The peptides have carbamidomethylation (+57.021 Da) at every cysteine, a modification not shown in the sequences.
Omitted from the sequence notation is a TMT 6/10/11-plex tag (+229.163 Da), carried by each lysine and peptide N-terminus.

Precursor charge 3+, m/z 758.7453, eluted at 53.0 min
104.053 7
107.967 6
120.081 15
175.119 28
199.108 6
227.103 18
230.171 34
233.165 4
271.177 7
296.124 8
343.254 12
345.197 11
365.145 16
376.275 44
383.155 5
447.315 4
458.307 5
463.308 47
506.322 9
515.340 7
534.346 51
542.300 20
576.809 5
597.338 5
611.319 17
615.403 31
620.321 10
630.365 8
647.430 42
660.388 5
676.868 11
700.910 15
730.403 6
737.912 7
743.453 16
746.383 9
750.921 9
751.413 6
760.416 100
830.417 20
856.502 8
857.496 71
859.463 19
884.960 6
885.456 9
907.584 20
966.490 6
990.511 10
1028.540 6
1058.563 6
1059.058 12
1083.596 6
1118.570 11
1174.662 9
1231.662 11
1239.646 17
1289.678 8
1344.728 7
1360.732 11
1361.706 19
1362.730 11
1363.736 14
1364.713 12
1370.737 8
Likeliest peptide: LYPAFMEGIALSDPAAK + a sodium ion in place of a proton (+21.982 Da) (site open)
Estimated confidence: 25%
Next best: LYYSRNDRDQVSFLIR (prob. 10%)
The fragments do not clearly separate these candidates.
Fragment annotation for the leading candidate: {"imm(M)": 104.053, "imm(F)": 120.081, "whole tag": 230.171, "b1": 343.254, "y1": 376.275, "y2": 447.315, "b2": 506.322, "y10(2+)": 597.338, "y4": 615.403, "y15(2+)": 884.960, "y15(2+) iso1": 885.456, "y16(2+)": 966.490}

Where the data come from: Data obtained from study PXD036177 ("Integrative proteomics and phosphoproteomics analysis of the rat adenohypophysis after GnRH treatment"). The sample is from Rattus norvegicus. Sample details: material: adenohypophysis; multiplexed conditions: negative control and GnRH (gonadorelin) treated. Peptides were generated by digestion with trypsin. Instrument used: Q Exactive HF. Fragmentation used: HCD.